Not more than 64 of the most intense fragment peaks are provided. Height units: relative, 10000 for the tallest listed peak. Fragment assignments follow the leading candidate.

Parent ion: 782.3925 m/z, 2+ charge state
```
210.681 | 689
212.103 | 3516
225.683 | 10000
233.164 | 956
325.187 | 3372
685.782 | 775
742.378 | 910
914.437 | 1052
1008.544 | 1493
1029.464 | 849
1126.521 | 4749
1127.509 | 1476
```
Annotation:
* 914.437 = y8
* 1029.464 = y9
* 1126.521 = y10
* 212.103 = b2
* 325.187 = b3
Suggested sequence: PNIIPDGDFSSFVR
ID confidence: very likely
Molecular formula: C71H106N18O22
Error: -1.6 ppm
Bonds covered: 5 of 13
Precursor neutral mass: 1562.770 Da
Order not shown by the fragments: P1-N2, G7-R14

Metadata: Proteins were proteolysed with trypsin. MS2 spectra: HCD, acquired on Orbitrap Exploris 240.